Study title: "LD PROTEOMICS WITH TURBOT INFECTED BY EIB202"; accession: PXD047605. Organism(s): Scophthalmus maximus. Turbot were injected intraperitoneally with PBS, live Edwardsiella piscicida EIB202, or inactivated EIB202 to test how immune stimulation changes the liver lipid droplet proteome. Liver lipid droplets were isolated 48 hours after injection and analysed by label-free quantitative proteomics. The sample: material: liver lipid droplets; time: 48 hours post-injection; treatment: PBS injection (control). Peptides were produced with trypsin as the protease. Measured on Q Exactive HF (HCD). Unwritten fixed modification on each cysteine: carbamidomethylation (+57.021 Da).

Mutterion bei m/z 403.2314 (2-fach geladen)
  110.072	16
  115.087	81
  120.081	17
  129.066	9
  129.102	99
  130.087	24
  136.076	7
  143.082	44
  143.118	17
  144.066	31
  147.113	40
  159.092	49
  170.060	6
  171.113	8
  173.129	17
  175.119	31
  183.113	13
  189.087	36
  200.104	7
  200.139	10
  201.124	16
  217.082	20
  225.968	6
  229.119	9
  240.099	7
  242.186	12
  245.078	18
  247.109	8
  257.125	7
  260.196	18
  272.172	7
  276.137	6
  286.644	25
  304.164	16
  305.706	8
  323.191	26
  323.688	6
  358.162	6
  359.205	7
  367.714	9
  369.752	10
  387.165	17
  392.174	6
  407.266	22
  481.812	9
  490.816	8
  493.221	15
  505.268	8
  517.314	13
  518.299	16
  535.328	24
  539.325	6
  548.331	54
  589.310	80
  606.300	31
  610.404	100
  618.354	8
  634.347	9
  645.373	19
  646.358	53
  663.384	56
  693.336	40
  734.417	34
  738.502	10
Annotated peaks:
  147.113 y1 +K
  260.196 y2 +L
  407.266 y3 +F
  535.328 y4 +Q
  663.384 y5 +Q
  734.417 y6 +A
  367.714 y6 2+
  143.082 b2 +AA
  129.102 y1-H2O
  130.087 y1-NH3
  242.186 y2-H2O
  517.314 y4-H2O
  518.299 y4-NH3
  646.358 y5-NH3
  359.205 y6-NH3 2+
  115.087 a2
  120.081 F immonium
Peptide call: AAQQFLK
Confidence in the match: firm
Elemental formula: C37H60N10O10 | Precursor mass error: -1.4 ppm | Matched intensity: 39% | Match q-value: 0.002 | Neutral mass: 804.448 Da